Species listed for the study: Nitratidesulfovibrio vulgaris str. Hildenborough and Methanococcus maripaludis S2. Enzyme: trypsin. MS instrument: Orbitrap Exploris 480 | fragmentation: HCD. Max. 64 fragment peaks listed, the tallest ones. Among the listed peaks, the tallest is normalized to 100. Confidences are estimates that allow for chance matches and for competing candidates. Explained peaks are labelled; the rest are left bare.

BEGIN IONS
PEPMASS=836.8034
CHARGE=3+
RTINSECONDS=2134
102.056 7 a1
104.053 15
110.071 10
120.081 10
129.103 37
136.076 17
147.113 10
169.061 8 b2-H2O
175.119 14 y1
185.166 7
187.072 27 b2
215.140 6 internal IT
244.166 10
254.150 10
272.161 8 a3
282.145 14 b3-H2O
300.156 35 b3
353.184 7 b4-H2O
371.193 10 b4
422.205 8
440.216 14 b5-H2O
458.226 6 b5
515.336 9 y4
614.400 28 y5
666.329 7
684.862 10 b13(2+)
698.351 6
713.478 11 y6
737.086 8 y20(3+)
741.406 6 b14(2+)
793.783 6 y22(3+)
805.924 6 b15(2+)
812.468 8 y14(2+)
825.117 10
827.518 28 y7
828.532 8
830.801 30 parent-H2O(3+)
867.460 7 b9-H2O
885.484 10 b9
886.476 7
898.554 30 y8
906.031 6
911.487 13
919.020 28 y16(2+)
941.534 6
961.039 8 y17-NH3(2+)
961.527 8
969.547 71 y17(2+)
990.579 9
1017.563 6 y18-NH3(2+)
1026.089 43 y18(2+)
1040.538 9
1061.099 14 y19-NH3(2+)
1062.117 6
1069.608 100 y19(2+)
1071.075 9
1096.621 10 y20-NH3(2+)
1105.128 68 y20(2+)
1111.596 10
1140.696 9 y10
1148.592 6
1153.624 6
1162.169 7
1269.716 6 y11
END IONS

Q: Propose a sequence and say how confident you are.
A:
* EGLASITGRPKEEIEANVVNLLR | 99%